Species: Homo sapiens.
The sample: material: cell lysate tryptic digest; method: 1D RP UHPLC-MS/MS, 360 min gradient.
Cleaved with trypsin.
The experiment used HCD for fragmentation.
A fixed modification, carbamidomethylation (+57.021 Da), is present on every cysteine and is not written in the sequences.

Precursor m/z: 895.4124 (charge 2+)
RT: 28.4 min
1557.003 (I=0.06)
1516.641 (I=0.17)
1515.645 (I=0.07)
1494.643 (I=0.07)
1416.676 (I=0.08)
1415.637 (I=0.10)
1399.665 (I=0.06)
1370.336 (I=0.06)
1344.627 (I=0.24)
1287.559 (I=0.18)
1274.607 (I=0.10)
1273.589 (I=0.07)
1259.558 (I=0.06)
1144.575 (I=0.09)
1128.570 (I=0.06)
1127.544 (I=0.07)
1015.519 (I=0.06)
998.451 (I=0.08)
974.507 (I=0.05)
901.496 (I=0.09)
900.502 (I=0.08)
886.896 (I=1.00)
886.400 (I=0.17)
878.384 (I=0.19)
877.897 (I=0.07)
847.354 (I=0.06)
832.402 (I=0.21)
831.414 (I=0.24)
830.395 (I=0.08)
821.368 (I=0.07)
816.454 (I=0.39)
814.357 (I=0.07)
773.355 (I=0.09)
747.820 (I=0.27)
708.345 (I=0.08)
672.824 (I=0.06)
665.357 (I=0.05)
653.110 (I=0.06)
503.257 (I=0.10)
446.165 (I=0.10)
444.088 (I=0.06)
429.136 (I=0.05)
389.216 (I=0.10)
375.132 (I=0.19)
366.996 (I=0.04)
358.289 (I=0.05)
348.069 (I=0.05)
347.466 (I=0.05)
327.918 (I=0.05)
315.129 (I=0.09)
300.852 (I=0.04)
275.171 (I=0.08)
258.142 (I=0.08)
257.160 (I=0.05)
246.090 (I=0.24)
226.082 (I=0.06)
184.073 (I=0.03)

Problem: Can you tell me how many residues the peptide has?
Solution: 15 residues in total.

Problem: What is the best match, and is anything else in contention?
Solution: MNEAAEEDRQLNNQK
Estimated confidence: confident, 99%
Next best: n/a

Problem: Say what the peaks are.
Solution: 275.171 = y2; 389.216 = y3; 503.257 = y4; 900.502 = y7; 1015.519 = y8; 1144.575 = y9; 1273.589 = y10; 1344.627 = y11; 672.824 = y11++; 708.345 = y12++; 246.090 = b2; 375.132 = b3; 446.165 = b4; 1287.559 = b11; 1515.645 = b13; 257.160 = y2-H2O; 258.142 = y2-NH3; 1127.544 = y9-NH3; 821.368 = y14-NH3++; 429.136 = b4-NH3; 1259.558 = a11; 886.400 = prec-H2O++; 886.896 = prec-NH3++; 315.129 = int NEA

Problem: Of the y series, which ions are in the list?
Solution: y2, y3, y4, y7, y8, y9, y10, y11 and y12.